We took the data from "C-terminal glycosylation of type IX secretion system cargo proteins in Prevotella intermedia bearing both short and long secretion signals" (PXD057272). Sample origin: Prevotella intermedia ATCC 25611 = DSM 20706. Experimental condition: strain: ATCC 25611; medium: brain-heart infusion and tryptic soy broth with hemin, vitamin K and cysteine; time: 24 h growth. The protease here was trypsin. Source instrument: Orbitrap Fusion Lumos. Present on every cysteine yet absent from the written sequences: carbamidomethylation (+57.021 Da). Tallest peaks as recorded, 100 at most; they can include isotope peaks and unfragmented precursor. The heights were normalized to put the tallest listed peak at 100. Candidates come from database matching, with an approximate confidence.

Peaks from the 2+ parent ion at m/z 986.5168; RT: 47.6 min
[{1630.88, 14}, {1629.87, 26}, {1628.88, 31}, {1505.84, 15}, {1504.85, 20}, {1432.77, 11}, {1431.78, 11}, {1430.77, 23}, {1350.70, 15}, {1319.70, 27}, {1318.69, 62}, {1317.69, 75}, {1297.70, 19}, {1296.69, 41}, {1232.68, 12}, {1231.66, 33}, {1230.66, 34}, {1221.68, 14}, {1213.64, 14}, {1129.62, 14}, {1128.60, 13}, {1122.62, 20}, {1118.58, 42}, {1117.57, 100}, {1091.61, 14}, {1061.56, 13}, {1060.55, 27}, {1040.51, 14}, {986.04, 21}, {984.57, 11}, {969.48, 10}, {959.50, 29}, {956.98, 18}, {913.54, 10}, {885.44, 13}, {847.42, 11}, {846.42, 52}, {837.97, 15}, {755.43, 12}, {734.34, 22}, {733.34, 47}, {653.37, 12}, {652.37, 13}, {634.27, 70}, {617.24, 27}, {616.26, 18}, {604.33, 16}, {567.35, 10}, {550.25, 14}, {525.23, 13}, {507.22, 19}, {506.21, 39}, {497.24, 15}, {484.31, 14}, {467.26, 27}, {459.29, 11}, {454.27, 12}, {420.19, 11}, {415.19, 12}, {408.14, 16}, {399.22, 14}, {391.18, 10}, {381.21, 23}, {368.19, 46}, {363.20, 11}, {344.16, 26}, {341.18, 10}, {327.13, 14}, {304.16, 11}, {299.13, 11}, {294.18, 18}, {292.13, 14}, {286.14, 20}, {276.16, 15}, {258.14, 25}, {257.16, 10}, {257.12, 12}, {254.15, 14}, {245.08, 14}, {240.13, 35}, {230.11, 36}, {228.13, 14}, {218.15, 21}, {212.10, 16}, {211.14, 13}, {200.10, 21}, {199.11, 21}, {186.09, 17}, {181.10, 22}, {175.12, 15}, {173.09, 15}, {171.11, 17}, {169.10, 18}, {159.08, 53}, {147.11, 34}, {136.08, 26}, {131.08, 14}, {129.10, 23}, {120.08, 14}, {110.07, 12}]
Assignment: SAANPTLSLGTILVQDDEK (prob. 0.99)
Chemical formula: C84H142N22O32
Theoretical neutral mass: 1971.0161 Da
Precursor mass error: +1.5 ppm
Matched intensity: 58%
Backbone bonds with an ion: 16 of 18
Neutral mass: 1971.019 Da
Order taken from the database: S1-A2, P5-T6
Ion assignments: 129.10 y1-H2O, 131.08 a2, 147.11 y1, 159.08 b2, 171.11 internal LG, 181.10 internal PT-H2O, 186.09 internal AN, 199.11 internal PT, 212.10 b3-H2O, 228.13 internal VQ, 230.11 b3, 245.08 internal DE, 257.12 internal AAN, 258.14 y2-H2O, 276.16 y2, 327.13 b4-NH3, 344.16 b4, 391.18 y3, 399.22 internal PTLS, 506.21 y4, 525.23 b6-NH3, 616.26 y5-H2O, 617.24 y5-NH3, 634.27 y5, 733.34 y6, 734.34 y6 M+1, 846.42 y7, 847.42 y7 M+1, 959.50 y8, 1060.55 y9, 1061.56 y9 M+1, 1117.57 y10, 1118.58 y10 M+1, 1221.68 b13-H2O, 1230.66 y11, 1231.66 y11 M+1, 1317.69 y12, 1318.69 y12 M+1, 1319.70 y12 M+2, 1430.77 y13, 1431.78 y13 M+1, 1432.77 y13 M+2, 1628.88 y15, 1629.87 y15 M+1, 1630.88 y15 M+2